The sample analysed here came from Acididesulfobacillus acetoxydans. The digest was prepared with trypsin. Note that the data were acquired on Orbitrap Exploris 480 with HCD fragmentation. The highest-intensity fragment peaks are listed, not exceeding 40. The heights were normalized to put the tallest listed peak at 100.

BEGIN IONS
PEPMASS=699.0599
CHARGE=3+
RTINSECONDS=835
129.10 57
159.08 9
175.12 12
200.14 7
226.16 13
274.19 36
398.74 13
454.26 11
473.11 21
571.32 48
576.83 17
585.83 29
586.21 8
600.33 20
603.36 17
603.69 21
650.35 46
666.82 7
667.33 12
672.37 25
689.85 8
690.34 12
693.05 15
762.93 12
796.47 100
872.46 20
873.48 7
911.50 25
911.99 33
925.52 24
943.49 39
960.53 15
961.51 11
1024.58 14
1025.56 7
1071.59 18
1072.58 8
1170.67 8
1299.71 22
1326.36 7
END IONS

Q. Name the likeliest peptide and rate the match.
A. SAEVRESIAKVEPKPAEVR 0.99

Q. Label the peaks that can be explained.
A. 175.12 = y1 | 274.19 = y2 | 571.32 = y5 | 796.47 = y7 | 398.74 = y7(2+) | 925.52 = y8 | 1024.58 = y9 | 159.08 = b2 | 872.46 = b8 | 943.49 = b9 | 1071.59 = b10 | 1170.67 = b11 | 585.83 = b11(2+) | 1299.71 = b12 | 650.35 = b12(2+) | 762.93 = b14(2+) | 911.50 = b17(2+) | 454.26 = y8-H2O(2+) | 603.36 = y11-H2O(2+) | 960.53 = y17-NH3(2+) | 576.83 = b11-H2O(2+) | 693.05 = prec-H2O(3+) | 200.14 = AK internal | 226.16 = PK internal

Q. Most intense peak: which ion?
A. m/z 796.47 corresponds to y7, i.e. the last 7 residues (PKPAEVR), charge 1+.

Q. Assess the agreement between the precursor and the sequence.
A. Using the theoretical m/z of 699.0550, one obtains an error of +6.9 ppm.